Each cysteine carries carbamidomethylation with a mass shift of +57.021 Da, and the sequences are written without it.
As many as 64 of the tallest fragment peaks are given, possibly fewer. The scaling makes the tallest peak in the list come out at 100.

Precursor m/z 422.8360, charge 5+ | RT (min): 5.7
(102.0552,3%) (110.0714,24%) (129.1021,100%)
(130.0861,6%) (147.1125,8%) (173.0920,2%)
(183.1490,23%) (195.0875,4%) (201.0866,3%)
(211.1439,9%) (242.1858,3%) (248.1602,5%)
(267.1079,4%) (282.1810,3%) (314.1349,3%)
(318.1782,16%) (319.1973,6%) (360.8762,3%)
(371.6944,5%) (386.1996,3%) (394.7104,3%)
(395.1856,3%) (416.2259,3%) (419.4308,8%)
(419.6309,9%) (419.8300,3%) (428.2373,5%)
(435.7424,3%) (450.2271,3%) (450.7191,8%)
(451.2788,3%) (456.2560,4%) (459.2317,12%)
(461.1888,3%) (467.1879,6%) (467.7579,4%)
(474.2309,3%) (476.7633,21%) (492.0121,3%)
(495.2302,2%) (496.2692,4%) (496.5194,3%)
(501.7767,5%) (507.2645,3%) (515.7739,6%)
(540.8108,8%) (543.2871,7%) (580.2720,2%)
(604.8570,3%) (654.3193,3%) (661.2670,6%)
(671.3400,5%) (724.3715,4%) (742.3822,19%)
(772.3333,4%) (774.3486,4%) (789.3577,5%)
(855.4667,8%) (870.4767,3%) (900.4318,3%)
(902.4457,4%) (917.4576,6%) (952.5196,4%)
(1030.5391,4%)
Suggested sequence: KKGHHEAEIKPLAQSHATK
Chance of being right: 70%
Next best: KKGHHEAELKPLAQSHATK [25%]
Observed mass: 2109.144 Da
Ion assignments (top candidate): 102.06 imm(E), 110.07 imm(H), 129.10 b2^2, 130.09 y1-NH3, 147.11 y1, 173.09 int(AT), 183.15 int(PL-CO), 195.09 int(GH), 201.09 int(EA), 211.14 int(PL), 242.19 int(IK), 248.16 y2, 267.11 int(HE), 282.18 int(PLA), 318.18 y9^3, 319.20 y3, 360.88 y10^3, 371.69 y7^2, 386.20 b7-NH3^2, 394.71 b7^2, 419.43 prec-NH3^5, 419.63 prec-NH3^5 13C, 419.83 prec-NH3^5 13C2, 428.24 y8^2, 450.23 b8-H2O^2, 450.72 b8-NH3^2, 451.28 b4, 456.26 y4, 459.23 b8^2, 461.19 int(GHHE), 467.19 int(HEAE), 467.76 y9-H2O^2, 476.76 y9^2, 507.26 b9-NH3^2, 515.77 b9^2, 540.81 y10^2, 543.29 y5, 654.32 y6-NH3, 671.34 y6, 724.37 y7-H2O, 742.38 y7, 855.47 y8, 900.43 b8-NH3, 917.46 b8, 952.52 y9, 1030.54 b9

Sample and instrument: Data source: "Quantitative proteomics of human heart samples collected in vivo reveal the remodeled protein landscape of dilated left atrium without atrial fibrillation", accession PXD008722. The sample comes from Homo sapiens. The sample: material: right atrium biopsy; clinical group: mitral valve regurgitation; fraction: 8. The proteins had been digested by trypsin. Data were collected with HCD fragmentation on Q Exactive.